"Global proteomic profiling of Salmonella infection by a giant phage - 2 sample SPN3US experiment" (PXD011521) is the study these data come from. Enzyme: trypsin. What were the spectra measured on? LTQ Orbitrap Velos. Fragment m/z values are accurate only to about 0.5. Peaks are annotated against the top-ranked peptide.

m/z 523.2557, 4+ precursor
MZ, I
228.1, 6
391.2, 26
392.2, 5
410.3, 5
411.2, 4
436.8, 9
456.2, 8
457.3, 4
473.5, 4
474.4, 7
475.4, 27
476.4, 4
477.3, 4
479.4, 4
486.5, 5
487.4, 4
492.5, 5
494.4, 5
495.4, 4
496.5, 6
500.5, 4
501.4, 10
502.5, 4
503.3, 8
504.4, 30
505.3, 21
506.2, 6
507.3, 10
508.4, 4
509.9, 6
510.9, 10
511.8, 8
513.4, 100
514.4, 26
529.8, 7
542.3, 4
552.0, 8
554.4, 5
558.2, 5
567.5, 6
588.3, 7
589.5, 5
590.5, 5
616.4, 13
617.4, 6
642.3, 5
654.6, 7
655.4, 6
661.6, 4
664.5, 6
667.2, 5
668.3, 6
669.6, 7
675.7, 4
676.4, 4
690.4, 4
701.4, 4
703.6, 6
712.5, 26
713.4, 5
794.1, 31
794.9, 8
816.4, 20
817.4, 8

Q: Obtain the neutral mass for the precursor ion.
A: 2088.994 Da, found by subtracting 1.00728 from the m/z and multiplying the difference by 4.

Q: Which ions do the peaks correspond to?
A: 391.2: y(3) +TDR; 504.4: y(4) +I; 712.5: b(12)²⁺; 475.4: b(12)³⁺; 794.1: b(13)²⁺ +Y; 392.2: y(3)+i

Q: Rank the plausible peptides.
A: HLPEAIHHFPEDYITDR, firm, 99%